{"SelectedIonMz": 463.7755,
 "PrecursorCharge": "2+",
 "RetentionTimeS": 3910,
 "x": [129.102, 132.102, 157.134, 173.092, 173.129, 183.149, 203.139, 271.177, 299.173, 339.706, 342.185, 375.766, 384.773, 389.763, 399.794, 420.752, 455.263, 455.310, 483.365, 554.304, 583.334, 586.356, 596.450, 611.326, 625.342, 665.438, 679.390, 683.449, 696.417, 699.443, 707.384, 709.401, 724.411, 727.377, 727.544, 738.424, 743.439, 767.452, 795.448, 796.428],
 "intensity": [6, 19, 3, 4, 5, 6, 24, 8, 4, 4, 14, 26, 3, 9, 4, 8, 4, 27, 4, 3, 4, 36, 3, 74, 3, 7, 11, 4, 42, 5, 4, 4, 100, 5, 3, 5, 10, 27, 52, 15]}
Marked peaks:
y1	132.102
y2	203.139
y6	586.356
b5	554.304
b6	611.326
b7	724.411
b8	795.448
b7-NH3	707.384
a6	583.334
a7	696.417
a8	767.452
p-NH3^2	455.263
ID: RPSVNGLAL, probability 99%
Elemental formula: C40H71N13O12
Monoisotopic mass: 925.5345 Da
Share of listed intensity explained: 65%
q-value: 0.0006
Source protein: Poly [ADP-ribose] polymerase tankyrase-2 (TNKS2, Q9H2K2)
Residues: 1128-1136
Observed mass: 925.536 Da
Order not fixed by the main ion series: R1-S3, V4-N5

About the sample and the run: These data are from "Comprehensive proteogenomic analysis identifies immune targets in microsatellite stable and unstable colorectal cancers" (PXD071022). Organism(s): Homo sapiens. Conditions of this sample: material: primary tumor tissue (colon); clinical group: colorectal adenocarcinoma; extract: HLA class I peptides (W6/32 immunoprecipitation). Protease treatment was omitted before the peptides were measured. The peptides were measured on Orbitrap Ascend.